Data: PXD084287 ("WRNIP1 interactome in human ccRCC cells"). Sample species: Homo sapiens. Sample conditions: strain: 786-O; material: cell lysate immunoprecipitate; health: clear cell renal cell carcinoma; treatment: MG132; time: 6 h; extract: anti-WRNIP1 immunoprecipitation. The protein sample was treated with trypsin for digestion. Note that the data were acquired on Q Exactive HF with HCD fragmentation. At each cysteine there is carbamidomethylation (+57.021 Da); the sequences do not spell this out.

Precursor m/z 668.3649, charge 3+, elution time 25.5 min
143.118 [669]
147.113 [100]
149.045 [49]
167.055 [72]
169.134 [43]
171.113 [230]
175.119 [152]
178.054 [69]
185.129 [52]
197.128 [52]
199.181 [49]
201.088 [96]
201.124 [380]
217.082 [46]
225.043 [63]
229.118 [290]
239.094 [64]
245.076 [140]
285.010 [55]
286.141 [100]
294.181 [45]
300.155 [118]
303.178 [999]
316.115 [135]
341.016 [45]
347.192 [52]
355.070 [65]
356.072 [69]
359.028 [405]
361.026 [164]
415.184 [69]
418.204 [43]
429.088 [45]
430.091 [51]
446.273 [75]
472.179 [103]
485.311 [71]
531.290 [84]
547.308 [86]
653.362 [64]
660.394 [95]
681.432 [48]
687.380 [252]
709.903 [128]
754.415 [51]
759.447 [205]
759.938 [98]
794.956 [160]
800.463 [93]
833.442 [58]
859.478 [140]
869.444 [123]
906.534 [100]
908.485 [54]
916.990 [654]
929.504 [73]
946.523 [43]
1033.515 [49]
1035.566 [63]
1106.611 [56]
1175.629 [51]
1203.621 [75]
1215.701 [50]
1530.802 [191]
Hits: no reliable match
Precursor neutral mass: 2002.073 Da